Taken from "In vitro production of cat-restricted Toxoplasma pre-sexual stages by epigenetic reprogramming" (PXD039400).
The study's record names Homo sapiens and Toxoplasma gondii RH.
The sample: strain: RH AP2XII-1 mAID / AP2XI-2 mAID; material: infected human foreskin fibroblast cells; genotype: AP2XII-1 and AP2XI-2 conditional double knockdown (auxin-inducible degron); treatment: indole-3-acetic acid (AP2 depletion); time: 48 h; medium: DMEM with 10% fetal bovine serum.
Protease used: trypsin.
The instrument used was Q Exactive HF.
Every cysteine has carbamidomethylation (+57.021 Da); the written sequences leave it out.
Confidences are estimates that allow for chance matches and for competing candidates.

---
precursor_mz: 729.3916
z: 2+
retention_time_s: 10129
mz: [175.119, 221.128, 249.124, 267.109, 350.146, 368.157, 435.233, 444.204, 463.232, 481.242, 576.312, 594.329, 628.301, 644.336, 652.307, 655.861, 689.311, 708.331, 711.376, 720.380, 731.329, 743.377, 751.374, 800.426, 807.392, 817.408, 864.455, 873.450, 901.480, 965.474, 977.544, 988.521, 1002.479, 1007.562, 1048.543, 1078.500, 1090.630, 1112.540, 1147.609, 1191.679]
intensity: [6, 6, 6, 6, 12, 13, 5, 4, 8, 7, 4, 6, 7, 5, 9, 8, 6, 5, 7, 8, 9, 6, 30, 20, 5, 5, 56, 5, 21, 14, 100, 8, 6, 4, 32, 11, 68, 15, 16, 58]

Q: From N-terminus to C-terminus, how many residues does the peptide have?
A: Residues: 12.

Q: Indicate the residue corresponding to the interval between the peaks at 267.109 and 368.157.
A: The gap comes to 101.048. The residue that fits is threonine (T), residue mass 101.048.

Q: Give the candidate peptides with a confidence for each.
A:
  (+42.01)-SHTILLVQFSDR [99%]

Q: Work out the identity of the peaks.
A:
| m/z | ion |
|---|---|
| 977.544 | y8 |
| 1090.630 | y9 |
| 1191.679 | y10 |
| 864.455 | y7 |
| 751.374 | y6 |
| 368.157 | b3 |
| 350.146 | b3-18 |
| 652.307 | y5 |
| 655.861 | y11-18(2+) |
| 463.232 | b4-18 |
| 481.242 | b4 |
| 175.119 | y1 |
| 267.109 | b2 |
| 594.329 | b5 |
| 576.312 | b5-18 |

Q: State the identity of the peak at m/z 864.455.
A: m/z 864.455 represents y7, namely the last 7 residues (LVQFSDR), charge 1+.

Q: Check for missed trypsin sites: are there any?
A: No site was missed.

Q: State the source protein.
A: Enhancer of rudimentary homolog (BN1205_080130, B9Q1Z6, Toxoplasma gondii), residues 2 to 13.

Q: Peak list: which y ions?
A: y1, y5, y6, y7, y8, y9 and y10.